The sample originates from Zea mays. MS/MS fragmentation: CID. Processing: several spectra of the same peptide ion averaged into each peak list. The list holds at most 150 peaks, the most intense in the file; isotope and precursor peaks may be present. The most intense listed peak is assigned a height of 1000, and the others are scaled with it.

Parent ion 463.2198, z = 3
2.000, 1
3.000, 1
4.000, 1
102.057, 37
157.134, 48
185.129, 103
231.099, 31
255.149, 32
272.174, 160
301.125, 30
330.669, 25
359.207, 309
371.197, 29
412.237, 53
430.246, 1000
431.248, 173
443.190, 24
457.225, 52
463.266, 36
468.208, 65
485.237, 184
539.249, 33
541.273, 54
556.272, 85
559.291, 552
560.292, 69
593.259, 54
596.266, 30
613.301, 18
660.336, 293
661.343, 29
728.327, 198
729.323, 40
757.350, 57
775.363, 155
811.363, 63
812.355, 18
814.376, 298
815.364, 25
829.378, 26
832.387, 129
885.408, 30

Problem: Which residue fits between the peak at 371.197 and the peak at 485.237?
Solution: Observed difference: 114.040. Matching residue: asparagine (N). Residue mass: 114.043.

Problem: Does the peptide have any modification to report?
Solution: No.

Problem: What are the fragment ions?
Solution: E immonium 102.057; a2+ 157.134; b2+ 185.129; internal-TE 231.099; y2-NH3+ 255.149; y2+ 272.174; y6++ 330.669; y3+ 359.207; b4+ 371.197; y4-H2O+ 412.237; y4+ 430.246; y4+ isotope 431.248; precursor-H2O+++ 457.225; b5-NH3+ 468.208; b5+ 485.237; b6-NH3+ 539.249; y5-H2O+ 541.273; b6+ 556.272; y5+ 559.291; y5+ isotope 560.292; y12-H2O++ 593.259; b7-NH3+ 596.266; b7+ 613.301; y6+ 660.336; y6+ isotope 661.343; b8+ 728.327; b8+ isotope 729.323; y7-H2O+ 757.350; y7+ 775.363; b9-H2O+ 811.363; b9-NH3+ 812.355; y8-H2O+ 814.376; y8-NH3+ 815.364; b9+ 829.378; y8+ 832.387; y9-H2O+ 885.408

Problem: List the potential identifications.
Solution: LAADNAGDTEASPR (prob. 0.99)

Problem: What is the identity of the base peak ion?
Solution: Ion: y4+. m/z: 430.246. Corresponds to the last 4 residues (ASPR), charge 1+.

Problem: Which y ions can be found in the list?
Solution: y2, y3, y4, y5, y6, y7 and y8.

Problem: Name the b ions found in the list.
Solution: b2, b4, b5, b6, b7, b8 and b9.

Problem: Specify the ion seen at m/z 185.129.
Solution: m/z 185.129 is b2+: the first 2 residues (LA), charge 1+.